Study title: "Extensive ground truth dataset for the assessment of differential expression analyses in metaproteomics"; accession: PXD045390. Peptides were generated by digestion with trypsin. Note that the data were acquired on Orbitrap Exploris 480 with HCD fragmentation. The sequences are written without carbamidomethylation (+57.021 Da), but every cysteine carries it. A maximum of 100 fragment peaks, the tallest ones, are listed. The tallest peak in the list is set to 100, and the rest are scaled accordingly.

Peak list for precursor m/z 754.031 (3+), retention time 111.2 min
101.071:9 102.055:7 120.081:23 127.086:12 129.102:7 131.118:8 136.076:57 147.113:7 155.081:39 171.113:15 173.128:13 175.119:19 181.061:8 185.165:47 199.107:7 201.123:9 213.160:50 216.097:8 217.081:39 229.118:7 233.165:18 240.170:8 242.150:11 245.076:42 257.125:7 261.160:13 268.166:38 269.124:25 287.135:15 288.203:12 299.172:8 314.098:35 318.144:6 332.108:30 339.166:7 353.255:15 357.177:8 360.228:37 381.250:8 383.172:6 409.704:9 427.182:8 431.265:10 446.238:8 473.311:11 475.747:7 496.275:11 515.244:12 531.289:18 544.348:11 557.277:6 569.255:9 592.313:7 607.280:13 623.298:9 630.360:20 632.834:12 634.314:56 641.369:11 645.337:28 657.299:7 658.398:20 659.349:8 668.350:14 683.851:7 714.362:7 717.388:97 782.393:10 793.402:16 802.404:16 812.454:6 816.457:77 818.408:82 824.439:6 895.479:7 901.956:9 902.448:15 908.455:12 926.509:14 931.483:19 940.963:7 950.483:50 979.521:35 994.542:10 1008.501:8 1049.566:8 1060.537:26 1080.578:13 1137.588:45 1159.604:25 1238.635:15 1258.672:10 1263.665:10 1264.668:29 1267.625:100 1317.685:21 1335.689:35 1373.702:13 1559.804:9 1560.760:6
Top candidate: DESLGAQWDVVEIPEDMKAK
Posterior probability: 99%
Modified residues: none; Explained intensity: 22%; Backbone bonds with an ion: 11 of 19; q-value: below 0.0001; Residues whose order the peaks leave open: D1-E2, G5-W8, P14-E15, D16-A19
Interpreted peaks:
| m/z | ion |
|---|---|
| 101.07 | imm. Q |
| 102.06 | imm. E |
| 129.10 | y1-H2O |
| 147.11 | y1 |
| 201.12 | y2-NH3 |
| 217.08 | a2 |
| 242.15 | internal-LGA |
| 245.08 | b2 |
| 257.13 | internal-GAQ |
| 314.10 | b3-H2O |
| 332.11 | b3 |
| 409.70 | y7++ |
| 427.18 | b4-H2O |
| 592.31 | y5 |
| 818.41 | y7 |
| 908.46 | y16++ |
| 931.48 | y8 |
| 1008.50 | y18++ |
| 1060.54 | y9 |
| 1159.60 | y10 |
| 1258.67 | y11 |
| 1373.70 | y12 |
Looks chimeric with: IVFIANPGNPTGTYVSVNEIR (3+), giving y1 175.12, b2 213.16, y2 288.20, b3 360.23, b4 473.31, y4 531.29, b5 544.35, y5 630.36, y6 717.39, y7 816.46, b9 926.51, y8 979.52, y10 1137.59, y11 1238.64, y12 1335.69